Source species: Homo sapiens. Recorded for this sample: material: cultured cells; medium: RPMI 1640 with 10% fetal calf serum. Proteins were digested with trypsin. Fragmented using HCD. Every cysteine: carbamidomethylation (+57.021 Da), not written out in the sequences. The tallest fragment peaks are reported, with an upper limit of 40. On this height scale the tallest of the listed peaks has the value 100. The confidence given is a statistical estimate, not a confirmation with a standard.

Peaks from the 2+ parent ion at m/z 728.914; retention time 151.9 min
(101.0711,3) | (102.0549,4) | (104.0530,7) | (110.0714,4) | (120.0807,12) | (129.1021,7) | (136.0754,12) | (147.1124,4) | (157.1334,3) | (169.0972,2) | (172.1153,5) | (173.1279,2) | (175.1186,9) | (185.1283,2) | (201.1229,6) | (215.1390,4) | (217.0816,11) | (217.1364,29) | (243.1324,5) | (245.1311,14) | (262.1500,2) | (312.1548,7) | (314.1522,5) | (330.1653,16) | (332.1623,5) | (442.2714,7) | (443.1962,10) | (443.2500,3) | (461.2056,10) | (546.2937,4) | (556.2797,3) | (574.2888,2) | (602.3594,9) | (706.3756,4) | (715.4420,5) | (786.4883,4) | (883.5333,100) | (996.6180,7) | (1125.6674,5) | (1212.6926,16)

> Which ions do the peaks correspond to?
102.0549	E immonium
104.0530	M immonium
157.1334	internal AL-28
169.0972	internal PA
173.1279	internal LS-28
175.1186	y1
185.1283	internal AL
201.1229	internal LS
215.1390	internal EL-28
217.0816	internal SE
217.1364	a2
243.1324	internal EL
245.1311	b2
312.1548	internal LSE-18
314.1522	b3-18
330.1653	internal LSE
332.1623	b3
442.2714	y9(2+)
443.1962	b4-18
443.2500	internal LSEL
461.2056	b4
546.2937	a5
556.2797	b5-18
574.2888	b5
602.3594	y6
715.4420	y7
786.4883	y8
883.5333	y9
996.6180	y10
1125.6674	y11
1212.6926	y12

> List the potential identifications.
MLSELPALGISGIR - 0.99

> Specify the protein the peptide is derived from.
Ribosomal biogenesis protein LAS1L (LAS1L, Q9Y4W2), residues 402 to 415.

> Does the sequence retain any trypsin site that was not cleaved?
None were missed.

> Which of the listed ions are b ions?
b2, b3, b4 and b5.